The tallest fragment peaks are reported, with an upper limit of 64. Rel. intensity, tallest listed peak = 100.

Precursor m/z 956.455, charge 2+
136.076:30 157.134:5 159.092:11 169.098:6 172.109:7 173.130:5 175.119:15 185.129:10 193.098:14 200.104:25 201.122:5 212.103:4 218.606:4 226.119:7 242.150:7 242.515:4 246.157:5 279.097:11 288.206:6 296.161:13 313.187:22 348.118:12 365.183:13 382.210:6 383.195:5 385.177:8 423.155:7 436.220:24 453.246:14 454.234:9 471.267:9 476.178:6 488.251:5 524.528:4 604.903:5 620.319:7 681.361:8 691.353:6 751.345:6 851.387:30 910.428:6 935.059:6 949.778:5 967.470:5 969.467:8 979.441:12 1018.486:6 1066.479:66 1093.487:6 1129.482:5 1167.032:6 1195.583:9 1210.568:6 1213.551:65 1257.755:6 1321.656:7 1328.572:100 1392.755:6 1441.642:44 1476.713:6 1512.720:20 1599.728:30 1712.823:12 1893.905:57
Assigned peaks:
| m/z | ion |
|---|---|
| 175.119 | y1 |
| 288.206 | y2 |
| 620.319 | y5 |
| 691.353 | y6 |
| 851.387 | y7 |
| 979.441 | y8 |
| 1066.479 | y9 |
| 1213.551 | y10 |
| 1328.572 | y11 |
| 1441.642 | y12 |
| 1512.720 | y13 |
| 1599.728 | y14 |
| 1712.823 | y15 |
| 200.104 | b2 |
| 313.187 | b3 |
| 296.161 | b3-NH3 |
| 382.210 | b4-H2O |
| 383.195 | b4-NH3 |
| 453.246 | b5-H2O |
| 454.234 | b5-NH3 |
| 681.361 | b7-H2O |
| 172.109 | a2 |
| 157.134 | int AL-CO |
| 173.130 | int LS-CO |
| 185.129 | int AL |
| 201.122 | int LS |
Leading candidate: QALSALDFSQC[+57.0215]AC[+57.0215]TALR
Estimated confidence: 0.99
Modifications: carbamidomethylation on C11 and carbamidomethylation on C13
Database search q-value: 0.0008
Stretches of unproven order: Q1-A2, C13-A15

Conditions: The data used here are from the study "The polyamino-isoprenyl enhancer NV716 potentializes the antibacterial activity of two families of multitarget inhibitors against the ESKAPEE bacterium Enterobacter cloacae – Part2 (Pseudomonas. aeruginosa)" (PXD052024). Sample from Pseudomonas aeruginosa BWHPSA046. Sample conditions: strain: PAO1; material: total cell lysate; extract: streptavidin enrichment of desthiobiotin-clicked proteins. Enzyme used for proteolysis: trypsin. MS used: Q Exactive Plus. Charge deconvolution was applied to those fragments whose charge was readable.